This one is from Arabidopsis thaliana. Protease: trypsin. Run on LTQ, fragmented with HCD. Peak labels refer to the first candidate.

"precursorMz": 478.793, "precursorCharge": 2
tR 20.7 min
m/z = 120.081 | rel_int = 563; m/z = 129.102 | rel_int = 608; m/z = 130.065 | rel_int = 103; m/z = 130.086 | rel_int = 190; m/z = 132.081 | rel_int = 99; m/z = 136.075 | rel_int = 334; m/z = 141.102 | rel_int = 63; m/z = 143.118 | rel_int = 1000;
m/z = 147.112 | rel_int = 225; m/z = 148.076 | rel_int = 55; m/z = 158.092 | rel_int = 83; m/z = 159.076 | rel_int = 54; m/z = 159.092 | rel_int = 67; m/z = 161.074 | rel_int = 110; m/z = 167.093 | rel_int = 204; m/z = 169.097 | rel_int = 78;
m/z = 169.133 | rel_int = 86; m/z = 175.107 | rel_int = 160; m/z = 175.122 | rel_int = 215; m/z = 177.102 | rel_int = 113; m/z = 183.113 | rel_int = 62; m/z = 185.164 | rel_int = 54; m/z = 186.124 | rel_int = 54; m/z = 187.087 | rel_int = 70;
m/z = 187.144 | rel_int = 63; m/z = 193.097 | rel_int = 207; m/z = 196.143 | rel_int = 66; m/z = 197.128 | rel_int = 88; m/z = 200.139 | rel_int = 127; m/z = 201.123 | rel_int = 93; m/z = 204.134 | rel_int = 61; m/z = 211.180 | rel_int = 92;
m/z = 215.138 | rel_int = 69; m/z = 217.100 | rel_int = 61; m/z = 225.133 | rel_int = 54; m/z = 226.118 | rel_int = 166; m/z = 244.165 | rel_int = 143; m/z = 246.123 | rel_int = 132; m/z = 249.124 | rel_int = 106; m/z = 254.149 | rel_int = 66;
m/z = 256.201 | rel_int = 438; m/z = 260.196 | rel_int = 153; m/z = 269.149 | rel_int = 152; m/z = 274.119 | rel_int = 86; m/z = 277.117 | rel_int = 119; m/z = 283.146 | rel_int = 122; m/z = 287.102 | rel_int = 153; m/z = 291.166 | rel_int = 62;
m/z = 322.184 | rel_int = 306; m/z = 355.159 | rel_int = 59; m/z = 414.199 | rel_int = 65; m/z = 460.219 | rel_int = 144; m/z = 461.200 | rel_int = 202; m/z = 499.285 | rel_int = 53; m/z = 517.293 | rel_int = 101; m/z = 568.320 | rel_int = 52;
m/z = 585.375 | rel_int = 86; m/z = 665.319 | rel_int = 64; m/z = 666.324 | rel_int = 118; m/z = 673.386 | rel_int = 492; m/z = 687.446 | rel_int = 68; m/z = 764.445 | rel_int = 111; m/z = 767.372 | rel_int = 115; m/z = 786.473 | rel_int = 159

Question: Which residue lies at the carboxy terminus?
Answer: Lysine (K)

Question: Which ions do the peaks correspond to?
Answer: 147.112 [y1 +K], 260.196 [y2 +L], 517.293 [y5 +GAE], 673.386 [y7 +GV], 786.473 [y8 +I], 129.102 [y1-H2O], 130.086 [y1-NH3], 499.285 [y5-H2O], 143.118 [a1], 256.201 [a2]

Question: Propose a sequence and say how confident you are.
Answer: [+57.0215]-LIGVGAELK (90%)

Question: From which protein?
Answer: Alkane hydroxylase MAH1-like (C24_LOCUS20706, A0A5S9Y299), residues 232 to 240 (not unique: other genes encoding it, 3).

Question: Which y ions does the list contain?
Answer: y1, y2, y5, y7 and y8.

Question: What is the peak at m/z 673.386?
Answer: m/z 673.386 is assigned as y7, that is, the last 7 residues (GVGAELK), charge 1+.